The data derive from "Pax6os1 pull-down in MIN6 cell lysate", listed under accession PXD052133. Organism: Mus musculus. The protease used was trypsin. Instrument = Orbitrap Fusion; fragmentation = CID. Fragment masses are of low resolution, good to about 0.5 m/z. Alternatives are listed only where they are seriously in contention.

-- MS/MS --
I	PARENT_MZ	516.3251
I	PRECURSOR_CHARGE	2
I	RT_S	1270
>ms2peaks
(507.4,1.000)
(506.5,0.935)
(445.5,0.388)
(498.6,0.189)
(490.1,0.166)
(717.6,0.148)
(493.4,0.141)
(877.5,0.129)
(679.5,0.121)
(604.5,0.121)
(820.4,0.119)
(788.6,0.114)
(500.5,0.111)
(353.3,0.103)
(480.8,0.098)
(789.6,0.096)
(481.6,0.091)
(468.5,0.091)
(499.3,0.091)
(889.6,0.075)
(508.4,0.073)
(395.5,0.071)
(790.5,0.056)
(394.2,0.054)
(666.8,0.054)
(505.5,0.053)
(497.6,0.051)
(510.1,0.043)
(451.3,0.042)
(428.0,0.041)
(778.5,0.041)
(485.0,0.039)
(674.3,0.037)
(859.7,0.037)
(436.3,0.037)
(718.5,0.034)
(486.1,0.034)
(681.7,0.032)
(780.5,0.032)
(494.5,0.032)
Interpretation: AATALK(+8)DVVK(+8), very high, 99%
Mods: a heavy SILAC label on K6 and a heavy SILAC label on K10
Chemical formula: C33[13C]12H82N8[15N]4O14
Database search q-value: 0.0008
From protein: Protein disulfide-isomerase A6 (Pdia6, Q922R8)
Position in protein: 68-77
Organism: Mus musculus
Measured neutral mass: 1030.636 Da
Order not fixed by the main ion series: none
Peak labels: p-H2O++ 507.4, y8++ 445.5, y6+ 717.6, b9+ 877.5, b7+ 679.5, y5+ 604.5, y7+ 788.6, y3+ 353.3, y9++ 480.8, y4+ 468.5, y8+ 889.6, y4-NH3+ 451.3, b8+ 778.5, b9-H2O+ 859.7, y6+ isotope 718.5